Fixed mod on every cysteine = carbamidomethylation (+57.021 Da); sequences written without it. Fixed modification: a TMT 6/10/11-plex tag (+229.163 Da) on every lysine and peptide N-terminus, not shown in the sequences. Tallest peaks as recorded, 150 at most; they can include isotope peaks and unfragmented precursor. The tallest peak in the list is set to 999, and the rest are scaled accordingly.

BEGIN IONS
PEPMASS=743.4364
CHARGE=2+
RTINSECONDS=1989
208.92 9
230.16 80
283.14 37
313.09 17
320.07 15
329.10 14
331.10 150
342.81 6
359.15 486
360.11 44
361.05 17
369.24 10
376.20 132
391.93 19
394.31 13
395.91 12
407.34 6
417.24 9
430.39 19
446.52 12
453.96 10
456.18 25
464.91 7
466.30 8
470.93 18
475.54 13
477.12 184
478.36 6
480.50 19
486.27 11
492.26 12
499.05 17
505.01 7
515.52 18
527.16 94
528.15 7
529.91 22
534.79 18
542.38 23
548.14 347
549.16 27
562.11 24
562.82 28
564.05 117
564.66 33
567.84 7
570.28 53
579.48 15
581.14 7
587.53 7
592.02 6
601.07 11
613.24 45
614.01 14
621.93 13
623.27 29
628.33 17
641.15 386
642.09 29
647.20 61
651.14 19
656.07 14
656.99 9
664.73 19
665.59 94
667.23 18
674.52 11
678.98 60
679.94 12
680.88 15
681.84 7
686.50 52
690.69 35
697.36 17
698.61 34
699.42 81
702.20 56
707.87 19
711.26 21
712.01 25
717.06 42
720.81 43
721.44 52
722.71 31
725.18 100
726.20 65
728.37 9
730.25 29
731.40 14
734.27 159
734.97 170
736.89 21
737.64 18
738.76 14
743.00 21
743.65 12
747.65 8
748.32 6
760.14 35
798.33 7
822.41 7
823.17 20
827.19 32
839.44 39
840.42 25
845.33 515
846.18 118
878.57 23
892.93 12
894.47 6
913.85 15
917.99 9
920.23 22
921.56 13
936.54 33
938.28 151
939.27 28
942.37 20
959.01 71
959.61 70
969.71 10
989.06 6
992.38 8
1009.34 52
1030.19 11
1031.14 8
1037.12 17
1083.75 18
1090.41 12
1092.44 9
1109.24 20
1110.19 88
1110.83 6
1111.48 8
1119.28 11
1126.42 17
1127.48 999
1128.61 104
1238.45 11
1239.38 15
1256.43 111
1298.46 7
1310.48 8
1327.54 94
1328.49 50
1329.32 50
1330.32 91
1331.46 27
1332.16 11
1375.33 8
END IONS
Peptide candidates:
1) EPANPTVATK (prob. 0.99)
Elemental formula: C60[13C]8H114N14[15N]2O20; Mass error: -1.5 ppm; Share of listed intensity explained: 58%; Backbone bonds with an ion: 8 of 9; From protein: Cyclin-dependent kinase 7 (Cdk7, Q03147); Species: Mus musculus; Neutral mass: 1484.858 Da; Residues whose order the peaks leave open: P5-T6
Annotation: 376.20 y1, 477.12 y2, 548.14 y3, 647.20 y4, 845.33 y6, 1127.48 y9, 564.05 y9²⁺, 359.15 b1, 456.18 b2, 527.16 b3, 641.15 b4, 938.28 b7, 1009.34 b8, 730.25 y5-H2O, 942.37 y7-NH3, 623.27 b4-H2O, 920.23 b7-H2O, 331.10 a1, 613.24 a4, 734.27 p-H2O²⁺, 360.11 b1 isotope, 528.15 b3 isotope, 549.16 y3 isotope, 642.09 b4 isotope, 731.40 y5-H2O isotope, 846.18 y6 isotope, 939.27 b7 isotope, 1128.61 y9 isotope

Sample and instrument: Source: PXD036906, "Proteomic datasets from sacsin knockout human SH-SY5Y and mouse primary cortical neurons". The sample originates from Mus musculus. Enzyme: trypsin. Dissociation method: CID. Low-resolution MS/MS; allow 0.5 m/z on fragment masses.